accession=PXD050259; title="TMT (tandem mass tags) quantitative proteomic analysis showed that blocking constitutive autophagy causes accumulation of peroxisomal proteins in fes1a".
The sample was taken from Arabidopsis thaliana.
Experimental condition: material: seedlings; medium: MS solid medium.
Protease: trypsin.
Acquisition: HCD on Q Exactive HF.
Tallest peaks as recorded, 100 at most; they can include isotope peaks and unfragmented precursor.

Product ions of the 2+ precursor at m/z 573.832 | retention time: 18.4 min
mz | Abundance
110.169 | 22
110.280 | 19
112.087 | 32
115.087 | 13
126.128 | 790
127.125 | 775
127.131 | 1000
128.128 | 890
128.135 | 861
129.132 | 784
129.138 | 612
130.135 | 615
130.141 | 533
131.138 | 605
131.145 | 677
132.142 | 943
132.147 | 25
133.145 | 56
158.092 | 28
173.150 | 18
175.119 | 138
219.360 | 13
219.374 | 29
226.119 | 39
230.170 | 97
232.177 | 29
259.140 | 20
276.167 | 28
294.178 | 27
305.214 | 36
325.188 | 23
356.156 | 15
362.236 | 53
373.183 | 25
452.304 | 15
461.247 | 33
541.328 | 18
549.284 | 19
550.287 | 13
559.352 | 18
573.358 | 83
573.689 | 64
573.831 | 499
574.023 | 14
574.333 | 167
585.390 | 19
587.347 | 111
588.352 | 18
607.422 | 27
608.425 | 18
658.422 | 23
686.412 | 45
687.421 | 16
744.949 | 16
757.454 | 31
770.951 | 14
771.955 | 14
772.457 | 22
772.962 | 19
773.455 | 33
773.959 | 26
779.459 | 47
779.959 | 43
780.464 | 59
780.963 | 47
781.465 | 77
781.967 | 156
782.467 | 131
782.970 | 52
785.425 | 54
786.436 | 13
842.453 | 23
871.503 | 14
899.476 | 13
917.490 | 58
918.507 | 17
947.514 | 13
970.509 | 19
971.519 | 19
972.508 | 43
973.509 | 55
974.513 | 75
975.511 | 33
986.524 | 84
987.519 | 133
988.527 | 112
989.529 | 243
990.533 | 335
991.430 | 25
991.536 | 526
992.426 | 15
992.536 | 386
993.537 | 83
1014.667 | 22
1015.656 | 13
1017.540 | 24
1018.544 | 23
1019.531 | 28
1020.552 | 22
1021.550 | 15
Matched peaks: 175.12 = y1 +R; 276.17 = y2 +T; 461.25 = y4 +AN; 785.43 = y7 +PQV; 362.24 = b1 +(tmtpro)-G; 587.35 = b3 +PQ; 686.41 = b4 +V; 757.45 = b5 +A; 871.50 = b6 +N; 158.09 = y1-NH3; 259.14 = y2-NH3; 373.18 = y3-NH3; 559.35 = a3; 658.42 = a4; 573.83 = precursor^2; 112.09 = immonium R-NH3; 305.21 = whole tag; 126.13 = tag reporter; 127.13 = tag reporter; 127.13 = tag reporter; 128.13 = tag reporter; 128.14 = tag reporter; 129.13 = tag reporter; 129.14 = tag reporter; 130.14 = tag reporter; 130.14 = tag reporter; 131.14 = tag reporter; 131.15 = tag reporter; 132.14 = tag reporter; 132.15 = tag reporter; 133.15 = tag reporter; 574.33 = precursor^2 13C; 588.35 = b3 13C; 687.42 = b4 13C
Sequence: (tmtpro)-GPQVANTR
How sure: 0.99
Other possibilities: nothing close
Chemical formula: C42[13C]7H84N14[15N]2O15 | Share of listed intensity explained: 73% | Bonds covered: 6 of 7 | Measured neutral mass: 1145.649 Da | Residues the ladder does not order: P2-Q3